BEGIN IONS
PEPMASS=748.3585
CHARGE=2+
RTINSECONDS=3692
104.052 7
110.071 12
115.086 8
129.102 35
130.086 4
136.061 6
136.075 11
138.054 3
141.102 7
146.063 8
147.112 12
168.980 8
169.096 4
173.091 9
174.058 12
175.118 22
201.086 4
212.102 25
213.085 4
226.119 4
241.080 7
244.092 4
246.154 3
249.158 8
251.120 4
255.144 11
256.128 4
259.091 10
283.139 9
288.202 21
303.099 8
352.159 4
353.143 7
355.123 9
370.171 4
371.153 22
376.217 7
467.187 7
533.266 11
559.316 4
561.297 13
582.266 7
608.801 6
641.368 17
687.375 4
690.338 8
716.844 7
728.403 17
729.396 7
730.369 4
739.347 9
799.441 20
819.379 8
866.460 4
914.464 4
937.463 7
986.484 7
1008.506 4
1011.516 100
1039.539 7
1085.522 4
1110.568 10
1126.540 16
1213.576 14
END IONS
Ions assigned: y1 +R (175.118); y7 (641.368); y8 +S (728.403); y9 +A (799.441); y10 +D (914.464); y11 +P (1011.516); y12 +D (1126.540); y13 +S (1213.576); b3 +GGP (212.102); b4 +A (283.139); b5 +S (370.171); b5-H2O (352.159); b6-H2O (467.187); a4 (255.144); precursor-H2O++ (739.347); int(GPA) (226.119); int(PAS) (256.128); int(PASD) (371.153)
What it could be:
1. GGPASDPDASPAAGLGR 99%
Chemical formula: C61H98N20O24 | Share of listed intensity explained: 46% | Cleavages seen: 9 of 16 | Protein: Proline-rich protein 18 (PRR18, H9FTA3) | Position in protein: 188-204

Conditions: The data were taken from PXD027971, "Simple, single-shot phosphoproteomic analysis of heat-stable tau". Species listed for the study: Macaca mulatta and Rattus norvegicus. The sample: material: dorsolateral prefrontal cortex; time: 28.6 years of age; age group: aged; extract: heat-stable fraction, total lysate (unenriched). The peptides come from proteins digested with trypsin. Instrument of acquisition: Q Exactive.